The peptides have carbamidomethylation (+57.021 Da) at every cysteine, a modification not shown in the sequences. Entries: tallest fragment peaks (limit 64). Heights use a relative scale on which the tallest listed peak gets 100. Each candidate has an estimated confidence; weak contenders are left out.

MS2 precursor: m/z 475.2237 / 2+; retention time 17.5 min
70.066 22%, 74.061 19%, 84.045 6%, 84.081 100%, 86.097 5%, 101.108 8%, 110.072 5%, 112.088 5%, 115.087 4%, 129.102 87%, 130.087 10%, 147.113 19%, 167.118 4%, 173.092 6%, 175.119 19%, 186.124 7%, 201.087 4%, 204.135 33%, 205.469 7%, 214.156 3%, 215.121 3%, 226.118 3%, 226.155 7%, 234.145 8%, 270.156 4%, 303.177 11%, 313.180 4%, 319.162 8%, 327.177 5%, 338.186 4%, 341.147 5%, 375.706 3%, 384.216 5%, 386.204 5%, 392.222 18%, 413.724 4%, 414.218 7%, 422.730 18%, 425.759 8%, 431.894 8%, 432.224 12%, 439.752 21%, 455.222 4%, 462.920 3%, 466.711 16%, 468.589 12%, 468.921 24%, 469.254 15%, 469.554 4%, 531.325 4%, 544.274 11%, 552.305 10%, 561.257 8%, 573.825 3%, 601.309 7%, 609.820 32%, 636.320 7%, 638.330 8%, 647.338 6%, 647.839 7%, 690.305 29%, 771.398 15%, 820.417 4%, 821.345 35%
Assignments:
mz,ion
84.045,imm E-H2O
84.081,imm K-NH3
101.108,a1
112.088,imm R-NH3
175.119,y1
303.177,y2
432.224,y3
466.711,precursor-NH3(2+)
561.257,y4
690.305,y5
821.345,y6
Best hit: KMEEEQR
Conf.: high, 99%
Monoisotopic mass: 948.4335 Da
Precursor error: -0.7 ppm
Matched intensity: 31%
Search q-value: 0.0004
Protein: Telomerase RNA component interacting RNase (TRIR, Q9BQ61)
Taxon: Homo sapiens
Measured neutral mass: 948.433 Da

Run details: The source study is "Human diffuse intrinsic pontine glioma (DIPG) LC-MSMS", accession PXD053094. Sample organism: Homo sapiens. Conditions of this sample: material: anti-Flag immunoprecipitate from whole-cell lysate; extract: Flag affinity pull-down, SDS-PAGE gel bands. Protein cleavage by trypsin. Spectra were acquired by HCD fragmentation; the instrument was Q Exactive HF.